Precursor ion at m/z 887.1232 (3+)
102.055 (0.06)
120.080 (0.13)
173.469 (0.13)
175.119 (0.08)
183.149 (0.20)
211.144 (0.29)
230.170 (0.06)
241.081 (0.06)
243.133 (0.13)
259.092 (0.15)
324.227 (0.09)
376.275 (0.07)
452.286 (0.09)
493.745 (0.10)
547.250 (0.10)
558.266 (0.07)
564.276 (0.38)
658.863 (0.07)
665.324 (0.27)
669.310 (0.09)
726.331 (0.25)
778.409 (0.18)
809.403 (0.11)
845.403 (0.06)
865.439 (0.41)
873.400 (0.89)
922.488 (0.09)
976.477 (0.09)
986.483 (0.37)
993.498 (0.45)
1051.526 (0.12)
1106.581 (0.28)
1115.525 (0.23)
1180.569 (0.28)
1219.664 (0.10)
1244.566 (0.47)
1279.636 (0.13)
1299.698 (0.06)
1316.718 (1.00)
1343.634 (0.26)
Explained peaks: 102.055 -> immonium E | 120.080 -> immonium F | 175.119 -> y1 | 183.149 -> internal PL-CO | 211.144 -> internal PL | 230.170 -> tag ion | 241.081 -> internal EE-H2O | 243.133 -> internal LE | 259.092 -> internal EE | 324.227 -> internal PLL | 452.286 -> internal PLLQ | 547.250 -> y4-NH3 | 564.276 -> y4 | 658.863 -> y11++ | 665.324 -> y5 | 669.310 -> b3 | 726.331 -> b4 | 778.409 -> y6 | 809.403 -> b5-CH4SO | 845.403 -> a5 | 865.439 -> y7 | 873.400 -> b5 | 922.488 -> b6-CH4SO | 976.477 -> y8-NH3 | 986.483 -> b6 | 993.498 -> y8 | 1051.526 -> b7-CH4SO | 1106.581 -> y9 | 1115.525 -> b7 | 1180.569 -> b8-CH4SO | 1219.664 -> y10 | 1244.566 -> b8 | 1279.636 -> b9-CH4SO | 1299.698 -> y11-NH3 | 1316.718 -> y11 | 1343.634 -> b9
Best hit: [+229.1629]-M[+15.9949]YEGFLEEVPLLQSLTPYER (very high)
Molecular formula: C119[13C]4H188N25[15N]O37S
Precursor mass error: +0.9 ppm
Explained intensity: 96%
Bonds covered: 15 of 19
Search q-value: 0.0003

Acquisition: The sample is from Thermochaetoides thermophila. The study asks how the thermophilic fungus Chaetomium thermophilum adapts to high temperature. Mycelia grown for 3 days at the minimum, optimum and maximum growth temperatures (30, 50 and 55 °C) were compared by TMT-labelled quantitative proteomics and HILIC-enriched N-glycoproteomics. Recorded for this sample: strain: CGMCC 3.17990; material: mycelium; medium: CCM medium; time: 3 days growth; temperature: 30, 50 and 55 °C mixed in one TMT set; fraction: 1. Protease for the digest: trypsin. Fragmentation: HCD; instrument: Q Exactive Plus.